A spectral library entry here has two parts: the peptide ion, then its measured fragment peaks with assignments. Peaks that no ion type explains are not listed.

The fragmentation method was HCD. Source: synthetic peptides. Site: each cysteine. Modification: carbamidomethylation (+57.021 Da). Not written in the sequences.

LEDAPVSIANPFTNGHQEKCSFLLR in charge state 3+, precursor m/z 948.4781
110.071 | 32% = imm H
120.081 | 31% = imm F
141.102 | 17% = AP-CO internal
158.092 | 13% = y1-NH3
169.096 | 19% = AP internal
169.134 | 90% = PV-CO internal
173.129 | 35% = SI-CO internal
175.119 | 56% = y1
186.087 | 20% = AN internal
187.106 | 11% = VS internal
197.129 | 54% = PV internal
201.124 | 35% = SI internal
215.139 | 96% = a2
217.133 | 32% = PF-CO internal
243.135 | 67% = b2
245.076 | 23% = ED internal
245.127 | 22% = PF internal
266.150 | 63% = PVS-H2O internal
272.160 | 12% = SIA internal
283.139 | 12% = ANP internal
284.124 | 12% = DAP internal
284.160 | 72% = PVS internal
288.201 | 14% = y2
340.149 | 12% = b3-H2O
346.177 | 12% = PFT internal
358.161 | 100% = b3
429.197 | 13% = b4
635.387 | 18% = y5
786.387 | 13% = y13-H2O++
786.883 | 14% = y13-NH3++
795.421 | 49% = y6
908.955 | 22% = y15-NH3++
917.468 | 44% = y15++
923.511 | 32% = y7
1052.564 | 33% = y8
1163.594 | 20% = y9-NH3
1317.673 | 22% = y10
1374.701 | 23% = y11
1471.710 | 11% = y12-NH3
1488.724 | 13% = y12
1589.787 | 13% = y13
1833.905 | 25% = y15
Match confidence: 99%

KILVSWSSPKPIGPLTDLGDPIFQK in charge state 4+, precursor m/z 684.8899
120.081 | 12% = imm F
129.102 | 21% = y1-H2O
147.113 | 10% = y1
183.149 | 14% = PI-CO internal
211.144 | 8% = PI internal
217.082 | 10% = TD internal
226.155 | 5% = PK internal
257.161 | 4% = y2-H2O
258.144 | 5% = y2-NH3
275.172 | 9% = y2
276.133 | 5% = FQ internal
286.140 | 6% = DLG internal
316.692 | 14% = y5++
355.270 | 5% = b3
422.240 | 25% = y3
427.219 | 5% = PLTD internal
442.254 | 5% = b8-H2O++
454.339 | 15% = b4
486.274 | 5% = LVSW internal
493.316 | 6% = PKPIG internal
497.632 | 5% = b14+++
535.327 | 4% = y4
541.371 | 7% = b5
569.009 | 10% = b16+++
569.342 | 12% = b16+++ iso1
632.378 | 91% = y5
668.906 | 10% = b12++
680.393 | 9% = parent-H2O++++
680.633 | 11% = parent-NH3++++
680.882 | 13% = parent-NH3++++ iso1
697.414 | 88% = b13++
727.452 | 10% = b6
747.404 | 21% = y6
802.485 | 30% = b15++
804.425 | 100% = y7
814.490 | 8% = b7
853.006 | 7% = b16++
853.505 | 8% = b16++ iso1
901.517 | 21% = b8
910.521 | 88% = b17++
917.513 | 18% = y8
1032.538 | 15% = y9
1044.079 | 4% = b20-H2O++
1053.080 | 7% = b20++
1053.585 | 9% = b20++ iso1
1133.588 | 8% = y10
Match confidence: 99%

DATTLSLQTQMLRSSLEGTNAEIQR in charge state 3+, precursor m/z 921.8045
159.075 | 16% = a2
175.118 | 23% = y1
187.070 | 13% = b2
270.108 | 21% = b3-H2O
303.174 | 11% = y2
371.155 | 28% = b4-H2O
616.346 | 9% = y5
888.449 | 32% = y8
967.494 | 19% = y17++
967.991 | 27% = y17++ iso1
1000.485 | 9% = y9-NH3
1017.497 | 14% = y9
1031.531 | 36% = y18++
1079.055 | 10% = y19-H2O++
1088.059 | 13% = y19++
1122.569 | 13% = y20-H2O++
1130.559 | 16% = y10
1131.587 | 100% = y20++
1166.051 | 9% = b22-NH3++
1188.112 | 13% = y21++
1188.622 | 35% = y21++ iso1
1238.625 | 15% = y22++
Match confidence: 99%

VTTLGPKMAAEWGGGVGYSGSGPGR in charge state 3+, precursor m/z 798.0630
127.086 | 10% = GP-CO internal
136.076 | 37% = imm Y
155.081 | 13% = GP internal
159.092 | 65% = imm W
171.112 | 6% = LG internal
173.127 | 10% = a2
175.119 | 25% = y1
183.112 | 10% = b2-H2O
201.123 | 17% = b2
212.103 | 6% = GPG internal
226.155 | 17% = PK internal
283.177 | 11% = GPK internal
284.160 | 21% = b3-H2O
312.167 | 17% = y3-NH3
329.192 | 8% = y3
369.186 | 13% = y4-NH3
386.213 | 10% = y4
473.245 | 8% = y5
530.269 | 27% = y6
617.302 | 42% = y7
780.362 | 25% = y8
837.385 | 100% = y9
936.458 | 8% = y10
993.471 | 10% = y11
1050.500 | 16% = y12
1099.582 | 12% = b11
1107.527 | 25% = y13
Match confidence: 99%